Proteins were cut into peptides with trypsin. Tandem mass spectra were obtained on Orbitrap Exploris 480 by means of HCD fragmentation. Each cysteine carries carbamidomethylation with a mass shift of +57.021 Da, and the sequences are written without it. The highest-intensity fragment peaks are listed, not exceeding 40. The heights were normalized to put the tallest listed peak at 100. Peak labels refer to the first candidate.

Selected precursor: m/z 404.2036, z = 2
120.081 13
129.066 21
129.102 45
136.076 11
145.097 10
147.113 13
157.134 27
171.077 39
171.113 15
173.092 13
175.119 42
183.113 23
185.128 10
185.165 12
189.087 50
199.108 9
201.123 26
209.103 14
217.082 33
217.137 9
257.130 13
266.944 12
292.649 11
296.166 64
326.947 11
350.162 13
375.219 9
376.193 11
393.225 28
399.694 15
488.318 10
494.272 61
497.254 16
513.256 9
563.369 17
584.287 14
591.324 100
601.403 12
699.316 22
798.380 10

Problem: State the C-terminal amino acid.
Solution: Arginine, R.

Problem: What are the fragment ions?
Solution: 175.119 [y1], 393.225 [y3], 494.272 [y4], 591.324 [y5], 296.166 [y5^2+], 217.082 [b2], 376.193 [y3-NH3], 189.087 [a2], 171.113 [internal-PT-CO], 199.108 [internal-PT], 120.081 [imm(F)]

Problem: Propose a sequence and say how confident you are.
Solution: TDPTFAR
Reliability: probable

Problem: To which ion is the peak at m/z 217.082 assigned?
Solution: m/z 217.082 is identified as b2, representing the first 2 residues (TD), charge 1+.

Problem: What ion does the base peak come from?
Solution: The ion y5 gives the peak at m/z 591.324; it corresponds to the last 5 residues (PTFAR), charge 1+.

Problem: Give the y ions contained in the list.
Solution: y1, y3, y4 and y5.